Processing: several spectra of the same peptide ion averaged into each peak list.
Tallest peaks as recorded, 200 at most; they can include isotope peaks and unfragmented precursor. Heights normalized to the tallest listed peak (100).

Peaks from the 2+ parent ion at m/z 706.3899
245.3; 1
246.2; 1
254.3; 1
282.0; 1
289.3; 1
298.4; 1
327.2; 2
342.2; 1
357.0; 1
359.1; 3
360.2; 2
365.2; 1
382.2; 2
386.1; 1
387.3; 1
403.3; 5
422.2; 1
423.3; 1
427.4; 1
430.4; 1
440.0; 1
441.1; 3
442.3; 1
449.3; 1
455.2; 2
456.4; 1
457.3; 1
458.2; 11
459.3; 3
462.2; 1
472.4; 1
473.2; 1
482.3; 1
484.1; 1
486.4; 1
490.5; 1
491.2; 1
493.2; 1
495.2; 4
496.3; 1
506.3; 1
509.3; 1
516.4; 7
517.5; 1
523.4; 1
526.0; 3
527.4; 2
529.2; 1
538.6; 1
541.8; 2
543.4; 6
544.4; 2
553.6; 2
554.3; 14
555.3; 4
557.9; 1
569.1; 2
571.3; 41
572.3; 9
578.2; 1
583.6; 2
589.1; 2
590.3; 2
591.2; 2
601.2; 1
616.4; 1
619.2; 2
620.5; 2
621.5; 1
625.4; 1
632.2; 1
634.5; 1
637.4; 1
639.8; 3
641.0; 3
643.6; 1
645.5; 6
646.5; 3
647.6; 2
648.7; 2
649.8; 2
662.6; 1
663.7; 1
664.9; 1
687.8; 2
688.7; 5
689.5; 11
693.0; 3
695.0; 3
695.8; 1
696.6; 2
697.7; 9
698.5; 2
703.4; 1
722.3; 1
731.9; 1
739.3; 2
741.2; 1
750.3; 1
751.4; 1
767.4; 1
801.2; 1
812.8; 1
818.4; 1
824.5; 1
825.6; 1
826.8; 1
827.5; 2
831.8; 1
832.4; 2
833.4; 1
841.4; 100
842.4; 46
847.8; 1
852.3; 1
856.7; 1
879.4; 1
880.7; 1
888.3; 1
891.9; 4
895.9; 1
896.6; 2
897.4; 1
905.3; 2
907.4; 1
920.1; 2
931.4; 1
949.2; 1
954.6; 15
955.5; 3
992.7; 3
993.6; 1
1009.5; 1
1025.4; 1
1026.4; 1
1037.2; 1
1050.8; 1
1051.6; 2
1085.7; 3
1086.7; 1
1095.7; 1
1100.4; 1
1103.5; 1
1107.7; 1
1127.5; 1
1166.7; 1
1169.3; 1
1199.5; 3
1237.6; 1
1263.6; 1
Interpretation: VLNMLPVELNNR 99%
Modified residues: none | Bond coverage: 6 of 11 | Residues the ladder does not order: V1-N3, P6-V7, N10-R12
Peak labels: 841.4 [y7]; 842.4 [y7 13C]; 571.3 [b5]; 954.6 [y8]; 554.3 [b5-NH3]; 458.2 [b4]; 572.3 [b5 13C]; 697.7 [parent-H2O 2+]; 516.4 [y4]; 645.5 [y5]; 403.3 [y3]; 555.3 [b5-NH3 13C]; 955.5 [y8 13C]; 459.3 [b4 13C]; 441.1 [b4-NH3]; 1085.7 [y9]; 646.5 [y5 13C]; 327.2 [b3]; 1086.7 [y9 13C]; 517.5 [y4 13C]

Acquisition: In terms of species, the sample is from Plasmodium falciparum. Ions fragmented via CID. MS2 resolution: low (0.5 m/z tolerance).